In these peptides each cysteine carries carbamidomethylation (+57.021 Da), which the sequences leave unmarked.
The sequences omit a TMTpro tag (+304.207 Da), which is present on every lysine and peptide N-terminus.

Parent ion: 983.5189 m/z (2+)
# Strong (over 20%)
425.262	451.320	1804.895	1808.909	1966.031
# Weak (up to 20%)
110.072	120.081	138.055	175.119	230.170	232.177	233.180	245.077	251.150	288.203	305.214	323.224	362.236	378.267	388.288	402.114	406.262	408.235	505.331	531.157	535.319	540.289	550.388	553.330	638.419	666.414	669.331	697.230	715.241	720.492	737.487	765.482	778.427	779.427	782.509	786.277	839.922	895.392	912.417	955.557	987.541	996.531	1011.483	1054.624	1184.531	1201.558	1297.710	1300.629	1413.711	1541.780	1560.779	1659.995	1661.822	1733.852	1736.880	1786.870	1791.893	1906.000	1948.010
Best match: TFLVW(+3.99)VNEEDHLR - 0.90
Mods: oxidation to kynurenine on W5 | Mass error: -2.5 ppm | Share of listed intensity explained: 58% | Bond coverage: 11 of 12 | Protein match: Creatine kinase M-type (CKM, A0A9F2QYM1) | Taxon: Python bivittatus | Residues the ladder does not order: N7-E8
Fragment annotation: 175.119 y1, 288.203 y2, 425.262 y3, 540.289 y4, 669.331 y5, 912.417 y7, 1011.483 y8, 1201.558 y9, 1300.629 y10, 1413.711 y11, 1560.779 y12, 406.262 b1, 553.330 b2, 666.414 b3, 765.482 b4, 955.557 b5, 1054.624 b6, 1297.710 b8, 1541.780 b10, 839.922 b11++, 408.235 y3-NH3, 895.392 y7-NH3, 1184.531 y9-NH3, 535.319 b2-H2O, 1661.822 b11-NH3, 378.267 a1, 638.419 a3, 737.487 a4, 1966.031 prec, 245.077 ED internal, 251.150 HL internal, 110.072 H immonium, 120.081 F immonium, 305.214 intact tag

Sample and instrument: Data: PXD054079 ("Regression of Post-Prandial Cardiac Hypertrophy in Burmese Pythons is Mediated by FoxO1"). The biological source of the sample is Python bivittatus. Conditions of this sample: material: heart ventricle tissue; mixed: pooled feeding timepoints (TMT multiplex). The protease used was trypsin. For these measurements the instrument was Q Exactive HF-X. Where isotope peaks gave a fragment's charge, it was converted to its singly charged m/z.